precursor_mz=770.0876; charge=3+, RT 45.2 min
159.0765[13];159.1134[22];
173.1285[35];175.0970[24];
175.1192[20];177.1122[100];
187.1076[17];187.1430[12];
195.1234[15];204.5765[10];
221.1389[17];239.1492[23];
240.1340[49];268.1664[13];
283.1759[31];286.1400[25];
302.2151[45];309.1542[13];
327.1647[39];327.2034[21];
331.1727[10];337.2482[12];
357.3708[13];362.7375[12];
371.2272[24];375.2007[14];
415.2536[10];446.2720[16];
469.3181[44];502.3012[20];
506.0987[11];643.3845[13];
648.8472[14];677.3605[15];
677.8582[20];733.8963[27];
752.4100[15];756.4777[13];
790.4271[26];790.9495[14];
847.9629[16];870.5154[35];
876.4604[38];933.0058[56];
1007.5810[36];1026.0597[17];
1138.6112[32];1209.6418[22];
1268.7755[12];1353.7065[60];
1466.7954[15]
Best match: ASVSVLGDLLGSAMHNIQNLLR
Confidence: 0.99
Mods: none
Formula: C99H170N30O31S
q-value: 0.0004
Order taken from the database: A1-S2, S4-V5, Q18-L21
What each peak is:
159.0765 b2
159.1134 int SV-28
175.1192 y1
187.1076 int SV
240.1340 b3-18
286.1400 int LGD
327.1647 b4-18
371.2272 int LLGS
643.3845 y5
648.8472 y11^2
677.3605 y12^2
677.8582 y12^2 isotope
733.8963 y13^2
756.4777 y6
790.4271 y14^2
847.9629 y15^2
870.5154 y7
876.4604 y16^2
933.0058 y17^2
1007.5810 y8
1026.0597 y19^2
1138.6112 y9
1209.6418 y10
1353.7065 y12
1466.7954 y13

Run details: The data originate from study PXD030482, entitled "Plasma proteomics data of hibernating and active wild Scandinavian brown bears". Sample species: Ursus arctos arctos. Sample details: material: blood plasma (EDTA); extract: 50K MWCO filter permeate. The digestion used trypsin. Fragmentation: HCD; instrument: Q Exactive HF.